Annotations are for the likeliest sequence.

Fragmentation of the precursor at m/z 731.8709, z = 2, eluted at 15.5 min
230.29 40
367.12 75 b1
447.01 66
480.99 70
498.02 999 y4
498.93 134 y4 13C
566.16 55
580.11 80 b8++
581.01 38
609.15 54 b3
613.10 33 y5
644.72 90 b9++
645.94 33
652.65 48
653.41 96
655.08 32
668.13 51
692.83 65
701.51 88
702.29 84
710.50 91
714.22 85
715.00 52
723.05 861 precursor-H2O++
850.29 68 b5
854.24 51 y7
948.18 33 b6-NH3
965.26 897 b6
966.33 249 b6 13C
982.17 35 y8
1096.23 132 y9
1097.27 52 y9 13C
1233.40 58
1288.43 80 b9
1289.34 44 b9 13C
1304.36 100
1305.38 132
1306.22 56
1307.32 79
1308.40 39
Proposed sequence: [+229.1629]-HNQLQDGHER
Chance of being right: 99%
Cleavages seen: 7 of 9
Neutral mass: 1461.727 Da

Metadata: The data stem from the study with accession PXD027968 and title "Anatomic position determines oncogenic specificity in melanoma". The sample material stems from Homo sapiens. Sample conditions: strain: WM3918; material: melanoma cells; genotype: CRKL overexpression; extract: anti-V5 immunoprecipitation; multiplexed groups: V5-tagged CRKL bait (6 replicates) and untagged CRKL control (5 replicates). For digestion, trypsin was used. Instrument: Orbitrap Fusion Lumos, CID. Fragment m/z values are accurate only to about 0.5.